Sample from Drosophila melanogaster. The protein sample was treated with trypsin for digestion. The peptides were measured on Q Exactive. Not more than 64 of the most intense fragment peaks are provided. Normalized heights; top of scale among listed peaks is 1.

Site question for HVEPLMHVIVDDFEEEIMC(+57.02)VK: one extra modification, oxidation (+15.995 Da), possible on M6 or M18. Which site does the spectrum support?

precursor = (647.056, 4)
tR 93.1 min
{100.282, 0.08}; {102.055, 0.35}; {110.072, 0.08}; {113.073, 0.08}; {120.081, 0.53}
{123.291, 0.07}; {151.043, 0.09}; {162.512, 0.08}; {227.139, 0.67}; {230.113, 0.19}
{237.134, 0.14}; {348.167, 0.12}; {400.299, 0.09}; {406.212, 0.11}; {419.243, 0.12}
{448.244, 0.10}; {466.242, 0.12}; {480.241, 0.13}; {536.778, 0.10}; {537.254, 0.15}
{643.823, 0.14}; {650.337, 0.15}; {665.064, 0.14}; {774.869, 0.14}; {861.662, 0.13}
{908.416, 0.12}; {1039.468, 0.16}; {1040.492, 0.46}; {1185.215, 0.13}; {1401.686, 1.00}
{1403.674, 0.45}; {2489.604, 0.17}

The position is M6, as in HVEPLM(+15.99)HVIVDDFEEEIMC(+57.02)VK. Supporting ion data: y4 at 537.254, y5 at 650.337 and b12 at 1401.686. Fit: M6, not M18.

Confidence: secure, 99%
Peaks accounted for: imm. E = 102.055; imm. H = 110.072; imm. F = 120.081; b2 = 237.134; b3-H2O = 348.167; y3 = 406.212; b8++ = 480.241; b9++ = 536.778; y4 = 537.254; b11++ = 643.823; y5 = 650.337; b13++ = 774.869; y7 = 908.416; b12 = 1401.686